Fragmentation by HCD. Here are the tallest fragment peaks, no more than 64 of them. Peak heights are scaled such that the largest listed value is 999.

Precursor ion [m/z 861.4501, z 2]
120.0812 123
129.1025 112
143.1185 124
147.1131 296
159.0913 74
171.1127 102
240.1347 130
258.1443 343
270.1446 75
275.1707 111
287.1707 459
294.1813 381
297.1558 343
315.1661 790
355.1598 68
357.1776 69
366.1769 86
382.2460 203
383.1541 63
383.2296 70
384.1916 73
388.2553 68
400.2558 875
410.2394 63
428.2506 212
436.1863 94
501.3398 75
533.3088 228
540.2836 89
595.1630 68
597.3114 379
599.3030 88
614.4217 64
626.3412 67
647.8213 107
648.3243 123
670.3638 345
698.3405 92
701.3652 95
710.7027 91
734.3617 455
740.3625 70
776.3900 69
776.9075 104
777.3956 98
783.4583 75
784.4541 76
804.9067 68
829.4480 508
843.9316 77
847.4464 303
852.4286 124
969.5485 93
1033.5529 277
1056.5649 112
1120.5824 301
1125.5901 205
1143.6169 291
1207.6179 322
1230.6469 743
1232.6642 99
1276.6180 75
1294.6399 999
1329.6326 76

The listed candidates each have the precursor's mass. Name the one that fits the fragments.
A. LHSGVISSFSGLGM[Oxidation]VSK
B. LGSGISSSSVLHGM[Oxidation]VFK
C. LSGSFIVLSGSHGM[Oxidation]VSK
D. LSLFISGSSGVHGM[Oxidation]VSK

Option B, LGSGISSSSVLHGM[Oxidation]VFK.

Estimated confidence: very strong
Explained peaks: 147.11 = y1+ | 294.18 = y2+ | 540.28 = y4+ | 597.31 = y5+ | 734.36 = y6+ | 847.45 = y7+ | 1033.55 = y9+ | 1120.58 = y10+ | 1207.62 = y11+ | 1294.64 = y12+ | 647.82 = y12++ | 804.91 = y16++ | 171.11 = b2+ | 258.14 = b3+ | 315.17 = b4+ | 428.25 = b5+ | 776.39 = b9+ | 1125.59 = b12+ | 1329.63 = b14+ | 129.10 = y1-H2O+ | 533.31 = y5-CH4SO+ | 670.36 = y6-CH4SO+ | 969.55 = y9-CH4SO+ | 1143.62 = y11-CH4SO+ | 1230.65 = y12-CH4SO+ | 1276.62 = y12-H2O+ | 240.13 = b3-H2O+ | 297.16 = b4-H2O+ | 410.24 = b5-H2O+ | 143.12 = a2+ | 287.17 = a4+ | 400.26 = a5+ | 829.45 = p-CH4SO++ | 852.43 = p-H2O++ | 120.08 = imm(F) | 648.32 = y12++ isotope